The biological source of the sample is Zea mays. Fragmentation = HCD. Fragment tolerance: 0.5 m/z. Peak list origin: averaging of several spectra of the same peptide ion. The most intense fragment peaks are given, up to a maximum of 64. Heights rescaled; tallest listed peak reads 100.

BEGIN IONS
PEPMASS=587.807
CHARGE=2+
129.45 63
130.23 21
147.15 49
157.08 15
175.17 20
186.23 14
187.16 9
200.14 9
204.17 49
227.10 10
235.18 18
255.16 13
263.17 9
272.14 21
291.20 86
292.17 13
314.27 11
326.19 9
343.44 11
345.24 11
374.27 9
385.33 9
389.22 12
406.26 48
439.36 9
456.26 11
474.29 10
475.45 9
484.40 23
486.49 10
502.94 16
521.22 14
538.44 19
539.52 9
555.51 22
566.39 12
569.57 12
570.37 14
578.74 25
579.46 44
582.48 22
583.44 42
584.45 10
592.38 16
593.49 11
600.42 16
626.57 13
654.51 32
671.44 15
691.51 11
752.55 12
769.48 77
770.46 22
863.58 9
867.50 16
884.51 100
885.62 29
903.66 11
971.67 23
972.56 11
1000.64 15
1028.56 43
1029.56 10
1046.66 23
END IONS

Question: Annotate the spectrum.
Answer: 147.15 y1 | 204.17 y2 | 291.20 y3 | 406.26 y4 | 521.22 y5 | 592.38 y6 | 691.51 y7 | 903.66 y9 | 272.14 b2 | 385.33 b3 | 484.40 b4 | 583.44 b5 | 654.51 b6 | 769.48 b7 | 884.51 b8 | 971.67 b9 | 1028.56 b10 | 186.23 y2-H2O | 389.22 y4-NH3 | 255.16 b2-NH3 | 566.39 b5-NH3 | 752.55 b7-NH3 | 867.50 b8-NH3 | 456.26 a4 | 578.74 precursor-H2O(2+) | 584.45 b5 isotope | 770.46 b7 isotope | 885.62 b8 isotope | 972.56 b9 isotope | 1029.56 b10 isotope

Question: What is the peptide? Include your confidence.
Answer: RDIVVADDSGK (confidence 99%)

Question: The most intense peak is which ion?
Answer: m/z: 884.51 | Ion: b8 | Description: the first 8 residues (RDIVVADD), charge 1+

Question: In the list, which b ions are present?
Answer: b2, b3, b4, b5, b6, b7, b8, b9 and b10.